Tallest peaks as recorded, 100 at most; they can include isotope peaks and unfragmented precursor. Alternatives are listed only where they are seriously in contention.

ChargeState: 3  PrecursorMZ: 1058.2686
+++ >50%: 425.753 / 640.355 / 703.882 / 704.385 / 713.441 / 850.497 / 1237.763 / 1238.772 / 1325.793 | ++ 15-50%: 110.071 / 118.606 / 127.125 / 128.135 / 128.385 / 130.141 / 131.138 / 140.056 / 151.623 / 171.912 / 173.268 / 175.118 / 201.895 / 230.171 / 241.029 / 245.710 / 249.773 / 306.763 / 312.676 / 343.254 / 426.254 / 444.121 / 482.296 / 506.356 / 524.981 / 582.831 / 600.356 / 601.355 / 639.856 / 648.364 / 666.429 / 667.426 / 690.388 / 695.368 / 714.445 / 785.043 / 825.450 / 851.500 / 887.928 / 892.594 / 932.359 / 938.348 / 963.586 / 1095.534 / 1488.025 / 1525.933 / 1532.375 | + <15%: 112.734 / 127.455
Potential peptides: {"[TMT6plex]-LQELHLSNNQLESLSPTFLLPAPLLR": "strong"}
Mods: a TMT 6/10/11-plex tag on the N-terminus
Elemental formula: C142[13C]4H239N36[15N]O41
Theoretical neutral mass: 3171.7859 Da
Explained intensity: 62%
Cleavages seen: 12 of 25
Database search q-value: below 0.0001
Protein match: LRRCT domain-containing protein (LRG1, A0ABI8ARC5)
Species: Felis catus
Observed mass: 3171.784 Da
Stretches of unproven order: Q2-E3, S7-N8, L11-S15, P16-F18, P21-L25
Peak labels: b4 at 713.441, y11 iso1 at 1238.772, y11 at 1237.763, b9(2+) iso1 at 640.355, b10(2+) iso1 at 704.385, b10(2+) at 703.882, b5 at 850.497, b5(2+) at 425.753, b9(2+) at 639.856, y6 at 666.429, b3 at 600.356, reporter ion at 131.138, b5(2+) iso1 at 426.254, reporter ion at 127.125, b4 iso1 at 714.445, b5 iso1 at 851.500, b8(2+) at 582.831, Imm-H at 110.071, b6 at 963.586, intact tag at 230.171, b1 at 343.254, y8 at 892.594, b3 iso1 at 601.355, y1 at 175.118, b10-NH3(2+) at 695.368, reporter ion at 128.135, b6(2+) at 482.296, reporter ion at 130.141

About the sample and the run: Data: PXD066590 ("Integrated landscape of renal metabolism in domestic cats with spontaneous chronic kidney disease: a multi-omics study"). The sample is from Felis catus. Tissue bead-beaten in RIPA, spiked with beta-lactoglobulin, reduced, alkylated, acetone precipitated, trypsin/Lys-C digested, TMT 6-plex labelled, pooled, RP and SCX cleaned; nanoLC-MS/MS on Orbitrap Fusion Lumos, three injections per TMT set. Sample conditions: material: kidney medulla. The digesting enzyme was trypsin. MS/MS acquired on Orbitrap Fusion Lumos.